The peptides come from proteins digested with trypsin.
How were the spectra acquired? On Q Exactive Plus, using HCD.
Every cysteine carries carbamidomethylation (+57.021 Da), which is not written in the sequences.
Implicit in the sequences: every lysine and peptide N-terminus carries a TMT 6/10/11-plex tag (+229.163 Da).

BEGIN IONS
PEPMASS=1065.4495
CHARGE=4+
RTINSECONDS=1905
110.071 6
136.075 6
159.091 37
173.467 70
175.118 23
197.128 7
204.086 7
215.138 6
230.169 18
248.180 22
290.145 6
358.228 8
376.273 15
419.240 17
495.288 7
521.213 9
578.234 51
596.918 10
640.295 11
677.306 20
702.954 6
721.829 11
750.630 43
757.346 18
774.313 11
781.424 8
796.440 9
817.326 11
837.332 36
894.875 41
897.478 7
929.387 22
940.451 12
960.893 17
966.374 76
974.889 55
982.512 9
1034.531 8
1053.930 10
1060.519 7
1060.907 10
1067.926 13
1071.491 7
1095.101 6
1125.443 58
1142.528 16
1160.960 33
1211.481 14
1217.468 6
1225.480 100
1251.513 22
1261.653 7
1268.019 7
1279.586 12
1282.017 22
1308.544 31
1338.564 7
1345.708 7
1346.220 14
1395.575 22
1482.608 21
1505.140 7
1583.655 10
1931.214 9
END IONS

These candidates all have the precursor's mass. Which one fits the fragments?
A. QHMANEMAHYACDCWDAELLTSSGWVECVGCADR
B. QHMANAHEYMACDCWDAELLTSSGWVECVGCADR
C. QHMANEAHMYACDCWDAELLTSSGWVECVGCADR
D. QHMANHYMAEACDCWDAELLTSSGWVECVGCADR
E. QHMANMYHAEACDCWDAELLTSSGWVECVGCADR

A fits best.

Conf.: 0.99
Fragment matches:
110.07,immonium H
136.08,immonium Y
159.09,immonium W
175.12,y1
197.13,LT-18 internal
215.14,LT internal
230.17,cleaved tag
290.15,y2
358.23,b1
495.29,b2
521.21,y4
578.23,y5
596.92,b13^3
640.30,b9^2
677.31,y6
721.83,b10^2
750.63,b16^3
757.35,b11^2
774.31,b17^3
817.33,b18^3
837.33,y7
894.88,b13^2
940.45,b6
966.37,y8
974.89,b14^2
1067.93,b15^2
1071.49,b7
1125.44,b16^2
1142.53,b8
1160.96,b17^2
1225.48,b18^2
1251.51,y10
1279.59,b9
1282.02,b19^2
1308.54,y11
1338.56,b20^2
1395.58,y12
1482.61,y13
1583.66,y14